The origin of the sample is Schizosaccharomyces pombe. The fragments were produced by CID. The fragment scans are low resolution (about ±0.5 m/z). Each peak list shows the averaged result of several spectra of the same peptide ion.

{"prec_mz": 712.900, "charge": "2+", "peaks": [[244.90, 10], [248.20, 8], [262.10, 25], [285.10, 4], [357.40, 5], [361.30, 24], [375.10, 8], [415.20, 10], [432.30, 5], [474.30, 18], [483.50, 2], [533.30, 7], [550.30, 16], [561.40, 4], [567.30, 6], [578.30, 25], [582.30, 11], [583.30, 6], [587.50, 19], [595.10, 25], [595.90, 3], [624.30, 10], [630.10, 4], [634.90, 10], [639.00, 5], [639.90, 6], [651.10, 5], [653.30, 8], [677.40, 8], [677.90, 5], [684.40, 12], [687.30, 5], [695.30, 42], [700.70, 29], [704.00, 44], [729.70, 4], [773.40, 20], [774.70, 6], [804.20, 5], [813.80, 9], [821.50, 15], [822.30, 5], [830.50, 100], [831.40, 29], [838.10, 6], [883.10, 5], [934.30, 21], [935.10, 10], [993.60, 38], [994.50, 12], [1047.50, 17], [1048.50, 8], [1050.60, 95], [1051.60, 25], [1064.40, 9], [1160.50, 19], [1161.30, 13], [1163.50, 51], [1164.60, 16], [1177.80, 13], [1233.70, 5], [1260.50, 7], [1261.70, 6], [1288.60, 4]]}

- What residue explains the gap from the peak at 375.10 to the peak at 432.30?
  Delta = 57.20; match: glycine (G) (residue mass 57.02).

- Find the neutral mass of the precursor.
  The expression (m/z − 1.00728) × 2 evaluates to 1423.785 Da.

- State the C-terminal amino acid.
  K, lysine.

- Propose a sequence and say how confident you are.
  FNLGYGWLLLTK (0.99)

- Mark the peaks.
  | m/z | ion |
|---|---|
| 248.20 | y2 |
| 361.30 | y3 |
| 474.30 | y4 |
| 587.50 | y5 |
| 773.40 | y6 |
| 830.50 | y7 |
| 993.60 | y8 |
| 1050.60 | y9 |
| 1163.50 | y10 |
| 582.30 | y10++ |
| 262.10 | b2 |
| 375.10 | b3 |
| 432.30 | b4 |
| 595.10 | b5 |
| 1064.40 | b9 |
| 1177.80 | b10 |
| 244.90 | b2-NH3 |
| 415.20 | b4-NH3 |
| 578.30 | b5-NH3 |
| 934.30 | b8-NH3 |
| 1047.50 | b9-NH3 |
| 1160.50 | b10-NH3 |
| 567.30 | a5 |
| 624.30 | a6 |
| 704.00 | prec-H2O++ |
| 595.90 | b5 13C |
| 831.40 | y7 13C |
| 994.50 | y8 13C |
| 1048.50 | b9-NH3 13C |
| 1051.60 | y9 13C |
| 1161.30 | b10-NH3 13C |
| 1164.60 | y10 13C |

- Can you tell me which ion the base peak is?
  Peak m/z 830.50 -> y7: the last 7 residues (GWLLLTK), charge 1+.

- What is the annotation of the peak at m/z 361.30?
  At m/z 361.30: y3, corresponding to the last 3 residues (LTK), charge 1+.